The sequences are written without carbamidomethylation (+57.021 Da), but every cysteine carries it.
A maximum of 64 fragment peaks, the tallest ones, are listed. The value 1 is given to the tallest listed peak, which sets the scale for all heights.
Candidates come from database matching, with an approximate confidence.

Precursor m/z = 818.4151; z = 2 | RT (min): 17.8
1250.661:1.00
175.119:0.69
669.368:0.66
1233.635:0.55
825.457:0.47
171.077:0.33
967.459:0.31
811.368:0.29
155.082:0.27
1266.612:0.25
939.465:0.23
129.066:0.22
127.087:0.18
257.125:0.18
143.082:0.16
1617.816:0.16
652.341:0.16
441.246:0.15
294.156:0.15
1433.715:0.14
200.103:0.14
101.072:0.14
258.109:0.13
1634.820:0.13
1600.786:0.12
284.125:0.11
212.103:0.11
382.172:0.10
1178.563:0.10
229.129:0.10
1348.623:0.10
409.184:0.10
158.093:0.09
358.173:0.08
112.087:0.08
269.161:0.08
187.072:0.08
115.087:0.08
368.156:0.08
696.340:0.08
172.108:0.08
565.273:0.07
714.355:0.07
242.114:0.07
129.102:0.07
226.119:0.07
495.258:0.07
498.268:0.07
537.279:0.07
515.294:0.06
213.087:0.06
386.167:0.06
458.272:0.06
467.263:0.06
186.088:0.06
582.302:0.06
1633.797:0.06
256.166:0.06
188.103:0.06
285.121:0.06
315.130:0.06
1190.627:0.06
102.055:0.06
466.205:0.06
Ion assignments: y1+ +R 175.119, y4+ +P[Oxidation]GI 458.272, y5+ +G 515.294, y7+ +PG 669.368, y9+ +GV 825.457, y13+ 1250.661, b2+ +GA 129.066, b3+ +A 200.103, b4+ +G 257.125, b5+ +E 386.167, b8+ +PGR 696.340, b9+ +D 811.368, b11+ +GV 967.459, b14+ +PGG 1178.563, b16+ +P[Oxidation]G 1348.623, y1-NH3+ 158.093, y4-NH3+ 441.246, y5-NH3+ 498.268, y7-NH3+ 652.341, y13-NH3+ 1233.635, b5-H2O+ 368.156, a2+ 101.072, a3+ 172.108, a4+ 229.129, a5+ 358.173, a11+ 939.465, internal AA-CO 115.087, internal PG-CO 127.087, internal AA 143.082, internal PG 155.082, internal GP[Oxidation] 171.077, internal GE 187.072, internal PGG 212.103, internal AGE 258.109, internal GEP 284.125, internal GGP[Oxidation]G 285.121, internal PGGP[Oxidation]G 382.172, internal PGGP[Oxidation]GI 495.258, internal PGRDGV 582.302, Imm-E 102.055, Imm-R-NH3 112.087
Best candidate: GAAGEPGRDGVPGGP[Oxidation]GIR [75%]
Neutral mass: 1634.816 Da

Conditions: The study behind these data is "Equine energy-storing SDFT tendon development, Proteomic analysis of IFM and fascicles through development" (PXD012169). Taxonomy: Equus caballus. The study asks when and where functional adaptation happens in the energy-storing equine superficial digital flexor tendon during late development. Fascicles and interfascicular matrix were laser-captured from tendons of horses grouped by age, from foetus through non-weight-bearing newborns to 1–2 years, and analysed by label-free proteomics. Laser capture microdissection of frozen SDFT sections; RapiGest solubilisation, trypsin digestion; UltiMate 3000 nanoLC on a 1 h gradient coupled to Q Exactive; label-free quantification in PEAKS. Experimental condition: material: superficial digital flexor tendon fascicles; time: 1-2 years. Protease for the digest: trypsin. The instrument was Q Exactive.